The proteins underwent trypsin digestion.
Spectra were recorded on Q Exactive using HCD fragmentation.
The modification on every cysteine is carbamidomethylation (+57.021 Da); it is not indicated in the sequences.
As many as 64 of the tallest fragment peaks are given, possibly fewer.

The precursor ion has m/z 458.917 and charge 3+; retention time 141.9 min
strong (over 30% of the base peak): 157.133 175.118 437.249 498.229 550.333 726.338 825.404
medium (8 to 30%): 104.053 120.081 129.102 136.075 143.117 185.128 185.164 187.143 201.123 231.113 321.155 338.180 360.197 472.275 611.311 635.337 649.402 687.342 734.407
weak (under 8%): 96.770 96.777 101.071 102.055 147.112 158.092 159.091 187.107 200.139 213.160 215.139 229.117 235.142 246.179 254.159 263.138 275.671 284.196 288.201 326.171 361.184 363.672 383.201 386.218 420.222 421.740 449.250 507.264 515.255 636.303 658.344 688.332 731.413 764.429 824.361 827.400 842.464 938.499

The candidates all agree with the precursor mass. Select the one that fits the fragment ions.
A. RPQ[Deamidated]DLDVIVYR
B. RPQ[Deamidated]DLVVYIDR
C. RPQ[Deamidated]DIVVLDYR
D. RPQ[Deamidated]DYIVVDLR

Result: A, RPQ[Deamidated]DLDVIVYR. Matched b and y ions: 15 for A, 6 for B, 7 for C and 5 for D.

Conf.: 0.99
Fragment ions: 136.075 Y immonium, 158.092 y1-NH3, 175.118 y1, 185.164 int VI-CO, 201.123 int DL-CO, 213.160 int VI, 229.117 int DL, 235.142 int VY-CO, 254.159 b2, 263.138 int VY, 275.671 y4++, 321.155 y2-NH3, 338.180 y2, 363.672 b6++, 383.201 b3, 420.222 y3-NH3, 437.249 y3, 498.229 b4, 550.333 y4, 611.311 b5, 649.402 y5, 726.338 b6, 764.429 y6, 825.404 b7, 938.499 b8